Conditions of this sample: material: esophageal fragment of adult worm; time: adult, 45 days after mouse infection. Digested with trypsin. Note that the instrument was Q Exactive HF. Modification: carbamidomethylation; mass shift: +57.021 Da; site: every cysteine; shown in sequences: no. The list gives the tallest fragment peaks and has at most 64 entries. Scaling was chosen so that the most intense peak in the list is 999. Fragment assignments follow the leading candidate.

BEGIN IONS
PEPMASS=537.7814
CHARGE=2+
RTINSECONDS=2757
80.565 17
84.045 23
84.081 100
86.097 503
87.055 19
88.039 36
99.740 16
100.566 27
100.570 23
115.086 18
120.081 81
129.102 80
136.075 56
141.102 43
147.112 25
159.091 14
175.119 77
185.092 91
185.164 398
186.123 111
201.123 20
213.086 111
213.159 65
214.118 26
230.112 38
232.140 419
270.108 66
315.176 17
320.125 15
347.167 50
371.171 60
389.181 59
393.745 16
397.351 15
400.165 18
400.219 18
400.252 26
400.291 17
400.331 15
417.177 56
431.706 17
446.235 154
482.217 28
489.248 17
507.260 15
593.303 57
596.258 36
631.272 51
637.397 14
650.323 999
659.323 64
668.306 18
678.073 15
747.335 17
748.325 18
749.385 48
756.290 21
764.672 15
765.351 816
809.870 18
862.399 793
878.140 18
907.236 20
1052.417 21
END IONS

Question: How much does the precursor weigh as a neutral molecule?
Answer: In daltons, 1073.548, from (m/z − 1.00728) × 2.

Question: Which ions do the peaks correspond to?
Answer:
y1: 175.119
y2: 232.140
y3: 347.167
y4: 446.235
y5: 593.303
y6: 650.323
y7: 765.351
y8: 862.399
y8++: 431.706
b2: 213.159
y7-H2O: 747.335
y7-NH3: 748.325
a2: 185.164
int(PD-CO): 185.092
int(PD): 213.086
int(PDG): 270.108
int(DGF): 320.125
int(PDGF): 417.177
int(PDGFVD): 631.272
imm L/I: 86.097
imm D: 88.039
imm F: 120.081

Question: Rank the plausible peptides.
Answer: {"VIPDGFVDGR": 0.99}